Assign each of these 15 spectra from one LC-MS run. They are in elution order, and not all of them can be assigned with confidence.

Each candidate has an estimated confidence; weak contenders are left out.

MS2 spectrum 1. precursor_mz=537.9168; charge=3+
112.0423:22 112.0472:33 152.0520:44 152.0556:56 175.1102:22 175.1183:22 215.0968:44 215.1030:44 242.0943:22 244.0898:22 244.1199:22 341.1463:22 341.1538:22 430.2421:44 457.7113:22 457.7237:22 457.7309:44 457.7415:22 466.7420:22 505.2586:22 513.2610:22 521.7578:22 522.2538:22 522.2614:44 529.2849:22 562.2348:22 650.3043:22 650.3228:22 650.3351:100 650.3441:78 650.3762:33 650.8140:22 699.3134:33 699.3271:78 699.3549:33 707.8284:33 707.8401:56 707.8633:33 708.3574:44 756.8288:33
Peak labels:
m/z 175.12: y1 +R
m/z 699.31: y14^2
m/z 756.83: y15^2 +D
m/z 215.10: b2 +VD
m/z 529.28: y5-17
m/z 457.73: y10-98^2
m/z 521.76: y11-98^2
m/z 562.23: y11-17^2
m/z 650.34: y14-98^2
m/z 707.84: y15-98^2
m/z 341.15: b4-18
m/z 505.26: precursor-98^3
Assignment: VDSGLQGGGS[+79.9663]QGGTRR (prob. 0.75); else VDSGLQGGGSQGGT[+79.9663]RR (prob. 0.15)

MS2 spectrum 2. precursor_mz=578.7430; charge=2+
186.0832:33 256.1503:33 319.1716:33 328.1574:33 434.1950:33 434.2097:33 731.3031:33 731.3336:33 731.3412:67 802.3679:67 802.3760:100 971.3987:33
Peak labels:
m/z 319.17: y3 +GSR
m/z 434.20: y4 +D
m/z 971.40: y9
m/z 328.16: b5
m/z 731.33: y7-98
m/z 802.37: y8-98
Assignment: GGAAADS[+79.9663]LDGSR (prob. 0.90)
Chemical formula: C41H70N15O22P
Intensity explained: 44%
Backbone bonds with an ion: 4 of 11

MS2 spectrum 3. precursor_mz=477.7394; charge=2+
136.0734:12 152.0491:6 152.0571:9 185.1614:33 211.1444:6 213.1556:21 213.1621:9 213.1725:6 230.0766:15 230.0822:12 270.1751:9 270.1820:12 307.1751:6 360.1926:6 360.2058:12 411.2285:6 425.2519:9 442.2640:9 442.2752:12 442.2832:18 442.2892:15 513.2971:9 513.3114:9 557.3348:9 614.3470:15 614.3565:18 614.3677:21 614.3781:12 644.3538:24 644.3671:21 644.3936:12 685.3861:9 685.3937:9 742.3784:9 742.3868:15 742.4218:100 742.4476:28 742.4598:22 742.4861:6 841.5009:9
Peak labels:
m/z 557.33: y5
m/z 644.37: y6 +S
m/z 442.26: y4-18
m/z 136.07: Imm-Y
Assignment: YM[+15.9949]SPLEAK (prob. 0.90)
Chemical formula: C42H67N9O14S
Intensity explained: 8%
Backbone bonds with an ion: 2 of 7
Probable co-eluting peptide: IVGATAPVRA [z=2] - b3 270.18, y4 442.28, y5 513.31, y8 742.42

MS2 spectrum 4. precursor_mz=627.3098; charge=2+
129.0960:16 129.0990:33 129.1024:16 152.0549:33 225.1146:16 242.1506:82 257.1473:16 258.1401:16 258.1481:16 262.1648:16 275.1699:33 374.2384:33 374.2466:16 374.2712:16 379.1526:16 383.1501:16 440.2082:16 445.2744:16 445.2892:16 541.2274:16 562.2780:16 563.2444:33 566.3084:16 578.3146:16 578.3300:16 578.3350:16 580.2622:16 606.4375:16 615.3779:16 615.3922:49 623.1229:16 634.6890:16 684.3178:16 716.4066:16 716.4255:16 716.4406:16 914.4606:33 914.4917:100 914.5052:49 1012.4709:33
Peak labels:
m/z 275.17: y2 +QK
m/z 374.24: y3 +V
m/z 445.27: y4 +A
m/z 615.38: y6 +GL
m/z 716.43: y7 +T
m/z 1012.47: y9 +S[+79.9663]E
m/z 242.15: b2 +LQ
m/z 129.10: y1-18
m/z 258.14: y2-17
m/z 914.49: y9-98
m/z 440.21: b4-98
m/z 578.31: precursor-98^2
Assignment: LQS[+79.9663]ETGLAVQK (prob. 0.98)
Chemical formula: C50H89N14O21P
Intensity explained: 40%
Backbone bonds with an ion: 6 of 10

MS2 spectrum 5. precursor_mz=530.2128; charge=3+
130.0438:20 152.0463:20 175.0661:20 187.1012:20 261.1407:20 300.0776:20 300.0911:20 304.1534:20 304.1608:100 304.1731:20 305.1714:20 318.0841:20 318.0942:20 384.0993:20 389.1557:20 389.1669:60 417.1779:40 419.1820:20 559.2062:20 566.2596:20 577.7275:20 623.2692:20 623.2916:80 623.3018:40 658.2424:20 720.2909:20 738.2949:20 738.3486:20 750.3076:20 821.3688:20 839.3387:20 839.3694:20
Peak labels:
m/z 304.16: y2 +ER
m/z 419.18: y3 +D
m/z 566.26: y4 +F
m/z 623.27: y5 +G
m/z 738.29: y6 +D
m/z 839.34: y7 +T
m/z 318.09: b3 +DSD
m/z 720.29: y6-18
m/z 577.73: y10-18^2
m/z 300.08: b3-18
m/z 175.07: a2
Assignment: DSDVEGM[+15.9949]TDGFDER (prob. 0.99)
Chemical formula: C62H93N17O30S
Intensity explained: 35%
Backbone bonds with an ion: 7 of 13

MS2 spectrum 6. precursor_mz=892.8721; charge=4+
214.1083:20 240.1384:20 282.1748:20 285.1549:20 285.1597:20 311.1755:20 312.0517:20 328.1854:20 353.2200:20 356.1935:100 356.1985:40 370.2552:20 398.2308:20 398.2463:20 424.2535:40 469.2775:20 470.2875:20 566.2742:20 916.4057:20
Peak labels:
m/z 285.15: b4
m/z 356.19: b5 +A
m/z 469.28: b6 +L
m/z 353.22: int AALP
Assignment: AAAAALPGGS[+79.9663]GGGDDDLAEDGDSDGDSGS[+79.9663]HAVARPGGR (prob. 0.15); else AAAAALPGGS[+79.9663]GGGDDDLAEDGDSDGDS[+79.9663]GSHAVARPGGR (prob. 0.15); else AAAAALPGGS[+79.9663]GGGDDDLAEDGDS[+79.9663]DGDSGSHAVARPGGR (prob. 0.10); else AAAAALPGGSGGGDDDLAEDGDS[+79.9663]DGDSGS[+79.9663]HAVARPGGR (prob. 0.10)

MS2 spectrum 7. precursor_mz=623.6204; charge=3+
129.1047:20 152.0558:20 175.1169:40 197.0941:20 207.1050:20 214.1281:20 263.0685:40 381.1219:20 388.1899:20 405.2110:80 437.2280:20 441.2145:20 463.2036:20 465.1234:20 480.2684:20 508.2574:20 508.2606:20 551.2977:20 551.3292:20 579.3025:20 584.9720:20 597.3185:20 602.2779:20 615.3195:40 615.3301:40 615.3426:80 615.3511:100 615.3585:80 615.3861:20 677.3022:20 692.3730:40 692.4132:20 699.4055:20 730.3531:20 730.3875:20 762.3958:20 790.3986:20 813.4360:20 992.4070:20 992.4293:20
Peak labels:
m/z 175.12: y1 +R
m/z 405.21: y3 +TE
m/z 615.34: y5 +PI
m/z 730.39: y6 +D
m/z 214.13: b2 +GR
m/z 992.43: b10
m/z 388.19: y3-17
m/z 437.23: b5-98
m/z 508.26: b6-98
m/z 579.30: b7-98
m/z 692.37: b8-98
m/z 602.28: precursor-64^3
Assignment: GRPGS[+79.9663]AALSDM[+15.9949]DPITER (prob. 0.90); else GRPGSAALS[+79.9663]DM[+15.9949]DPITER (prob. 0.05)
Chemical formula: C72H122N23O31PS
Intensity explained: 34%
Backbone bonds with an ion: 6 of 16

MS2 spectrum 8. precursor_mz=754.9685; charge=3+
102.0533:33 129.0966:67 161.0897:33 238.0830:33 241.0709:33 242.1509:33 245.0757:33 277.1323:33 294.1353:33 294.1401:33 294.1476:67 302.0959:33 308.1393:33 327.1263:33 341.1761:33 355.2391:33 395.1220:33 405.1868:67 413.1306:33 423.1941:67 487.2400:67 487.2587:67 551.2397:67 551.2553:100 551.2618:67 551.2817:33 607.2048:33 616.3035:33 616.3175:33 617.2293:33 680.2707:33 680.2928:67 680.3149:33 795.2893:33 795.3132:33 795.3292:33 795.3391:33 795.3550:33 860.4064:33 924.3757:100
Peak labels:
m/z 294.15: y2 +M[+15.9949]K
m/z 423.19: y3 +E
m/z 551.26: y5 +GA
m/z 680.29: y6 +E
m/z 795.31: y7 +D
m/z 924.38: y8 +E
m/z 242.15: b2 +QL
m/z 355.24: b3 +L
m/z 405.19: y3-18
Assignment: QLLS[+79.9663]EEEDGEEEDEGAEM[+15.9949]K (prob. 0.90)
Chemical formula: C86H136N21O46PS
Intensity explained: 32%
Backbone bonds with an ion: 8 of 18

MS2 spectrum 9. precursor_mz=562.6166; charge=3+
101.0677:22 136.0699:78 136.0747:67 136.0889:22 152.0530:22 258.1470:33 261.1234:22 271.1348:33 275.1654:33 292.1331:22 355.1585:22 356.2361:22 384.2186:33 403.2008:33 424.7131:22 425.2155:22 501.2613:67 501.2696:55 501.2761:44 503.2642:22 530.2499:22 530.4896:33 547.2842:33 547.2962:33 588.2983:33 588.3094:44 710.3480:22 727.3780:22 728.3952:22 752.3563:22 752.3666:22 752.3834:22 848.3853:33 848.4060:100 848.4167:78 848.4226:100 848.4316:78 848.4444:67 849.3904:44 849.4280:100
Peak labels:
m/z 501.27: y4
m/z 588.30: y5 +S
m/z 848.42: y7 +PY
m/z 424.71: y7^2
m/z 271.13: b3 +VGN
m/z 384.22: b4 +L
m/z 547.28: b5 +Y
m/z 710.35: b6 +Y
m/z 258.15: y2-17
m/z 355.16: int PEQ
m/z 136.07: Imm-Y
m/z 425.22: y7^2 iso1
Assignment: VGNLYYQPYSPEQK (prob. 0.99)
Chemical formula: C78H112N18O24
Intensity explained: 28%
Backbone bonds with an ion: 7 of 13

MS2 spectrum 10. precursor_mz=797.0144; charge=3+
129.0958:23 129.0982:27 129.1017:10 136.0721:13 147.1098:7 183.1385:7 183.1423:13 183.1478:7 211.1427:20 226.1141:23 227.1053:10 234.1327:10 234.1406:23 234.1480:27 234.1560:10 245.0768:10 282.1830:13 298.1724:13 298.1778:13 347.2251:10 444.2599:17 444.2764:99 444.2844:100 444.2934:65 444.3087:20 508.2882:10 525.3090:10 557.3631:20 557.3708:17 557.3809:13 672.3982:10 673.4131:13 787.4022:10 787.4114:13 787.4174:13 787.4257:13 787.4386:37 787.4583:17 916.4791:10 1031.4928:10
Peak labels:
m/z 234.15: y2 +SK
m/z 347.23: y3 +L
m/z 444.28: y4 +P
m/z 557.36: y5 +L
m/z 672.40: y6 +D
m/z 787.42: y7 +D
m/z 916.48: y8 +E
m/z 1031.49: y9 +D
m/z 525.31: b5
m/z 129.10: y1-18
m/z 226.11: b2-18
m/z 227.11: b2-17
m/z 508.29: b5-17
m/z 282.18: int PLA
m/z 298.18: int PLS
Assignment: DKPLAT[+79.9663]YSDDGDDEDDLPLSK (prob. 0.35); else DKPLATYS[+79.9663]DDGDDEDDLPLSK (prob. 0.30); else DKPLATY[+79.9663]SDDGDDEDDLPLSK (prob. 0.25)

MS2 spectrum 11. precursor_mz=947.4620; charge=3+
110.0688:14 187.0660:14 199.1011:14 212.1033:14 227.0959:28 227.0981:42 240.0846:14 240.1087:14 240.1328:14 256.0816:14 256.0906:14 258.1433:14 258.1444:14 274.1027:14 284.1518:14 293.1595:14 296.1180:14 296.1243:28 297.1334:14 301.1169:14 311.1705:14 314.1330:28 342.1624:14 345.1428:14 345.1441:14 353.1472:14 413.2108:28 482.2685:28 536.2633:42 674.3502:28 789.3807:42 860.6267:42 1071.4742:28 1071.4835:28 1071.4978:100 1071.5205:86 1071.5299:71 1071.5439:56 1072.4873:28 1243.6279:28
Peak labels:
m/z 674.35: y6
m/z 789.38: y7 +D
m/z 1071.50: y10 +PNA
m/z 536.26: y10^2
m/z 274.10: b3 +DAS
m/z 345.14: b4 +A
m/z 258.14: y2-17
m/z 256.09: b3-18
m/z 301.12: int NAD
Assignment: DASALEQAANGLTPESLTPNADGNEVQK (prob. 0.60)

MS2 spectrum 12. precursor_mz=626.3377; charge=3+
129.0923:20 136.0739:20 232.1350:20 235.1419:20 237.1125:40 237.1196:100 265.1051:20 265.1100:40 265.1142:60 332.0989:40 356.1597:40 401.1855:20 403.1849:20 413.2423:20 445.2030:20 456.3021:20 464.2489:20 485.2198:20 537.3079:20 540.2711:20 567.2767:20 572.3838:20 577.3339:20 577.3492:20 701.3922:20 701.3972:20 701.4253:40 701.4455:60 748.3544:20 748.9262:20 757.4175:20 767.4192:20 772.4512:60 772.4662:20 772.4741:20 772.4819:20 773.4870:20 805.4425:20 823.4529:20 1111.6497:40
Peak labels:
m/z 572.38: y5
m/z 701.43: y6 +E
m/z 772.45: y7 +A
m/z 1111.65: y10 +PEL
m/z 757.42: y14^2
m/z 265.11: b2 +TY
m/z 748.35: b7-18
m/z 237.12: a2
m/z 401.19: int VGPM[+15.9949]
m/z 540.27: int PELAE
m/z 136.07: Imm-Y
Assignment: TYVGPM[+15.9949]TPELAEQILAK (prob. 0.90)
Chemical formula: C84H137N19O27S
Intensity explained: 38%
Backbone bonds with an ion: 6 of 16

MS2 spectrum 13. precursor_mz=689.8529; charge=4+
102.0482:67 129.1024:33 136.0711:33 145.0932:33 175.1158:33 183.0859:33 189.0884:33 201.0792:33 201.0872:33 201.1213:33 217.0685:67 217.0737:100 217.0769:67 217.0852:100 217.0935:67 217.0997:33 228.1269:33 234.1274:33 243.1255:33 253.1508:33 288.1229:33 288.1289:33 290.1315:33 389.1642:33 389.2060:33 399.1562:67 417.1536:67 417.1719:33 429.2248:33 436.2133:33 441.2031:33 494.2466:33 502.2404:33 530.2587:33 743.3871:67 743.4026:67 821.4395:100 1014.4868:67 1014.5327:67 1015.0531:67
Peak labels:
m/z 175.12: y1 +R
m/z 429.22: y7^2
m/z 821.44: y14^2
m/z 1014.53: y18^2
m/z 217.09: b2 +TD
m/z 288.12: b3 +A
m/z 417.15: b4 +E
m/z 530.26: b5 +I
m/z 743.39: y6-17
m/z 399.16: b4-18
m/z 189.09: a2
Assignment: TDAEIAQSAEVALSELRDPQKDVDR (prob. 0.90)
Chemical formula: C114H190N34O45
Intensity explained: 33%
Backbone bonds with an ion: 8 of 24

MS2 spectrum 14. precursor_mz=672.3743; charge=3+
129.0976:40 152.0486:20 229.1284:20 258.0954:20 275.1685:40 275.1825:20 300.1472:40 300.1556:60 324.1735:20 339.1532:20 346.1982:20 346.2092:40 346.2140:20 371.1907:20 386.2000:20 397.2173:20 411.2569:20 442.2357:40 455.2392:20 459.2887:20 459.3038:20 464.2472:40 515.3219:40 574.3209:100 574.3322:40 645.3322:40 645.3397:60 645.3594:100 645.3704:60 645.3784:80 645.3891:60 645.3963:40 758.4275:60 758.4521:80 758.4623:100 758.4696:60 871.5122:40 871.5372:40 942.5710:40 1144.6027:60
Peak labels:
m/z 275.17: y3 +AGK
m/z 346.21: y4 +A
m/z 459.29: y5 +I
m/z 574.32: y6 +D
m/z 645.36: y7 +A
m/z 758.45: y8 +L
m/z 871.54: y9 +L
m/z 942.57: y10 +A
m/z 1144.60: b11
m/z 464.25: b9-18^2
m/z 300.16: int LAD
Assignment: KVDSIVDSTQALLADIAAGK (prob. 0.90)
Chemical formula: C87H151N23O31
Intensity explained: 36%
Backbone bonds with an ion: 8 of 19

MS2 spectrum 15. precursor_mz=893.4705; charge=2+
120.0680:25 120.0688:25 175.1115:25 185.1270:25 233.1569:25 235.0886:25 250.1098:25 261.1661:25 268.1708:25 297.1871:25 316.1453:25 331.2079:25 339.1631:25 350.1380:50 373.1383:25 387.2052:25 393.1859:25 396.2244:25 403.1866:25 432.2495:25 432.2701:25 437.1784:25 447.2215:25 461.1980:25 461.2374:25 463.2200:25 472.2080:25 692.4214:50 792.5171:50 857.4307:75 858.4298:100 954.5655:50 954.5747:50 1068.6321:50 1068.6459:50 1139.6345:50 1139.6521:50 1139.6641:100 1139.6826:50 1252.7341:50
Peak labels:
m/z 331.21: y3 +VGR
m/z 432.25: y4 +T
m/z 692.42: y6 +FL
m/z 1139.63: y10
m/z 185.13: b2 +LA
Assignment: LASDFLANYVFLTVGR (prob. 0.90)
Chemical formula: C84H128N20O23
Intensity explained: 12%
Backbone bonds with an ion: 5 of 15

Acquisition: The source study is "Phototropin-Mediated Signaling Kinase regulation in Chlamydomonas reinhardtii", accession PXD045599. The sample was prepared from Chlamydomonas reinhardtii. Proteins were proteolysed with trypsin. For these measurements the instrument was TripleTOF 5600.